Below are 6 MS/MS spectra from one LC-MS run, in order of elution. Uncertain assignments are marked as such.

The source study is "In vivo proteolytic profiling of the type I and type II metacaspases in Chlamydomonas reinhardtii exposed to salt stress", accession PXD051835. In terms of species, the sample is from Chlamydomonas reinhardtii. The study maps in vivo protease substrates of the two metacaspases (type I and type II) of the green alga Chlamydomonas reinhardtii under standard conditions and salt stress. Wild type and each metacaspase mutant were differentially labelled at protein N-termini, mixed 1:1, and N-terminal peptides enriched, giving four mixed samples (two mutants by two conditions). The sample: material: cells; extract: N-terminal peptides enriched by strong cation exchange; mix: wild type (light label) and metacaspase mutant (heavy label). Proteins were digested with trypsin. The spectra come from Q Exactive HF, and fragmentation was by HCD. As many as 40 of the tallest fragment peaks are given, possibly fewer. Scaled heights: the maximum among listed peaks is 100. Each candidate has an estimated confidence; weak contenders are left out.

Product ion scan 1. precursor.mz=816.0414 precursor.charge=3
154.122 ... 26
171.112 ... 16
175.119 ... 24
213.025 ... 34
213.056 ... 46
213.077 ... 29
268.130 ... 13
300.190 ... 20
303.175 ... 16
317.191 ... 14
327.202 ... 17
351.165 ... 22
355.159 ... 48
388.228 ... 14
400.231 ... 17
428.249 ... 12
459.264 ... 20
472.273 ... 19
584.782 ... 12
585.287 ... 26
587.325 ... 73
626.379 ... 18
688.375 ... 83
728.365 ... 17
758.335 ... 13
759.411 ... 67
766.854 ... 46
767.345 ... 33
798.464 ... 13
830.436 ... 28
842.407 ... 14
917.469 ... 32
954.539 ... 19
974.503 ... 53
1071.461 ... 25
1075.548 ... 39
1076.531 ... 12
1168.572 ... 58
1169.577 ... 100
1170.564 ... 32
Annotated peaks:
ion	m/z
y_1	175.119
y_3	317.191
y_4	388.228
y_5	459.264
y_7	587.325
y_8	688.375
y_9	759.411
y_10	830.436
y_11	917.469
y_12	974.503
y_13	1075.548
b_2	171.112
b_12	1071.461
Match: AVTGSGDDDGPVN[Deamidated]GQTGSAATGAAAAAR (0.70); else AVTGSGDDDGPVNGQTGSAATGAAAAAR at M+1 (0.15)
The extra dalton could be deamidation or an isotope peak.

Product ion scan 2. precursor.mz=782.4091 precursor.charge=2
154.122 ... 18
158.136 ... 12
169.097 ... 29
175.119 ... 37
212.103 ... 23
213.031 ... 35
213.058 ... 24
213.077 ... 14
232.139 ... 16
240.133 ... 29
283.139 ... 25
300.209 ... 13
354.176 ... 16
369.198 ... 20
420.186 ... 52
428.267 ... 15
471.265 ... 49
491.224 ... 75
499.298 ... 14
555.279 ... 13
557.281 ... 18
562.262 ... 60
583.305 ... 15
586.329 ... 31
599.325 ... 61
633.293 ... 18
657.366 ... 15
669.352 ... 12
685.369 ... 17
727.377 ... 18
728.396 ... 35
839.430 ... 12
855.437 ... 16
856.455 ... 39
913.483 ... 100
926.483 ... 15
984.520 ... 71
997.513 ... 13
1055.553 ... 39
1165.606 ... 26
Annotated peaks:
ion	m/z
y_1	175.119
y_5	499.298
y_6	586.329
y_7	657.366
y_8	728.396
y_10	856.455
y_11	913.483
y_12	984.520
y_13	1055.553
y_17++	669.352
y_10-NH3	839.430
y_15-H2O	1165.606
y_15-H2O++	583.305
b_5-NH3	420.186
b_6-NH3	491.224
b_7-NH3	562.262
b_8-NH3	633.293
int. PGG	212.103
int. PGGA	283.139
int. PGGAA	354.176
Match: QPPGGAAAGGAAASGPVAR at M+1 (0.95)
Stretches of unproven order: Q1-P2, P3-A6, G10-A11, G15-A18

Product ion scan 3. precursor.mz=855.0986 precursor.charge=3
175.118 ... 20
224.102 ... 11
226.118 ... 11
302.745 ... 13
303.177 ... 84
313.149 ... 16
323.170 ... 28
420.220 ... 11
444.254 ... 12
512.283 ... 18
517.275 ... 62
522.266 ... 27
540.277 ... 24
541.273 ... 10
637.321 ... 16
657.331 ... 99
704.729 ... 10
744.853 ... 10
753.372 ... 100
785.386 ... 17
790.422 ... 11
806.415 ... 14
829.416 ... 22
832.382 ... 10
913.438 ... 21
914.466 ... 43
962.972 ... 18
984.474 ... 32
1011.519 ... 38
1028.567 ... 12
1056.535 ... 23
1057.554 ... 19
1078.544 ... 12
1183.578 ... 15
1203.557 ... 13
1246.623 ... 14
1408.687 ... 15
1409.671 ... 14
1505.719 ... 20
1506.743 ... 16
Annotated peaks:
ion	m/z
y_1	175.118
y_2	303.177
y_6	657.331
y_7	785.386
y_8	913.438
y_9	984.474
y_11	1183.578
y_13	1408.687
y_14	1505.719
y_14++	753.372
y_17++	914.466
y_18++	962.972
y_19++	1011.519
b_7	540.277
b_8	637.321
b_12	1056.535
y_14-NH3++	744.853
b_7-H2O	522.266
a_7	512.283
int. PQ	226.118
int. APGS	313.149
int. PPQ	323.170
int. PPPQ	420.220
int. PPPPQ	517.275
Match: GVAPGSAPPPPQPPQAQAQQPAADQR at M+2 (0.90)
Stretches of unproven order: G1-A7, P10-Q12, P14-Q15, A16-Q17, P21-D24

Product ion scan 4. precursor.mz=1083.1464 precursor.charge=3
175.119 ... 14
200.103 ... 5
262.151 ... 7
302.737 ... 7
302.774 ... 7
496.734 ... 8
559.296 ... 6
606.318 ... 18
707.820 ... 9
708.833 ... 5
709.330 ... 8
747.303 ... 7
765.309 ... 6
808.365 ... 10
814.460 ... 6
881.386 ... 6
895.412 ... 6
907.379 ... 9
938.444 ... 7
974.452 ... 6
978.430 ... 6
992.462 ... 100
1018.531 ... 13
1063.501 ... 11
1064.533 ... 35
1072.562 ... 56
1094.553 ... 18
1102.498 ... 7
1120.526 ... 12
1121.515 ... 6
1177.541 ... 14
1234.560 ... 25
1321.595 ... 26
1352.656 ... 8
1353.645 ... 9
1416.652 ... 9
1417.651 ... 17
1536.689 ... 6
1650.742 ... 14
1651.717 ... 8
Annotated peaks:
ion	m/z
y_1	175.119
y_2	262.151
y_6	606.318
y_9	895.412
y_10	992.462
y_10++	496.734
y_11	1063.501
y_12	1120.526
y_13	1177.541
y_14	1234.560
y_15	1321.595
y_17	1536.689
y_19	1650.742
b_7	765.309
b_9	907.379
b_10	978.430
y_10-H2O	974.452
y_12-H2O	1102.498
y_20-NH3++	881.386
b_7-H2O	747.303
int. AQ	200.103
Match: DSQGYDVAAAQYAQQGGSQSGGGAPSSDSGSLSR at M+1 (0.85)
Stretches of unproven order: D1-V7, Q11-Q15, S18-Q19, S26-D28, S29-L32

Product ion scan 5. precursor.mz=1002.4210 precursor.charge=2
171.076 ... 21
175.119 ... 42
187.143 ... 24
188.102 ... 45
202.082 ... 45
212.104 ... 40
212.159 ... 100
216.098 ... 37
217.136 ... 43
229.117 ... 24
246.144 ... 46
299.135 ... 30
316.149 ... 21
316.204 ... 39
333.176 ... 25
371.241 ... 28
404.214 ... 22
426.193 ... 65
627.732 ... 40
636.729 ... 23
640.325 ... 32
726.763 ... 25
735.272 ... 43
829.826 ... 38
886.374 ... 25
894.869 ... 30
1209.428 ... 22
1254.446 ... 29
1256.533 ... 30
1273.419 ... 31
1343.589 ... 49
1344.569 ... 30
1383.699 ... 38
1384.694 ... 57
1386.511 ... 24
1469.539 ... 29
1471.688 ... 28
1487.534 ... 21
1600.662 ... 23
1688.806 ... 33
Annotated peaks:
ion	m/z
y_2	246.144
y_3	333.176
y_4	404.214
y_13	1343.589
b_2	216.098
b_12	1273.419
b_13	1386.511
y_2-NH3	229.117
y_3-NH3	316.149
b_12-CH4SO	1209.428
b_14-H2O	1469.539
a_2	188.102
int. PNS	299.135
Match: NTPNSM[Oxidation]SSADDDITIASNL, carrying a sodium ion in place of a proton (+21.982 Da) at an undetermined site (0.40)

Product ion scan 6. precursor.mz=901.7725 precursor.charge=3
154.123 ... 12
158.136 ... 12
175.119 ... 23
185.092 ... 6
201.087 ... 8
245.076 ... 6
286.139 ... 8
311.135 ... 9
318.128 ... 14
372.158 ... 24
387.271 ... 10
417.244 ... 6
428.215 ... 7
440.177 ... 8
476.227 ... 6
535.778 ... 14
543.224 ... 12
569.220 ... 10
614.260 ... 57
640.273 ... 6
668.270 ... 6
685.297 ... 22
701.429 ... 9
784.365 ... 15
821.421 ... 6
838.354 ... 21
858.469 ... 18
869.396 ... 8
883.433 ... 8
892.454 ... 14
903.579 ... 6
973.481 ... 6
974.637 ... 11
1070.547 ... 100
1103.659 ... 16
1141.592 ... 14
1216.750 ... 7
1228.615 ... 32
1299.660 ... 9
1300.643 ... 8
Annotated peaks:
ion	m/z
y_1	175.119
y_3	417.244
y_7	858.469
y_9	1070.547
y_9++	535.778
y_10	1141.592
y_11	1228.615
y_12	1299.660
b_3-NH3	372.158
b_5-NH3	543.224
b_6-NH3	614.260
b_7-NH3	685.297
b_8-NH3	784.365
b_9-NH3	883.433
int. DE	245.076
int. VAD	286.139
int. EST	318.128
Match: QLM[Oxidation]GNAAVVADESTASAPDAQEILER at M+1 (0.85)
Stretches of unproven order: Q1-T14, P18-D19, A20-I23, L24-E25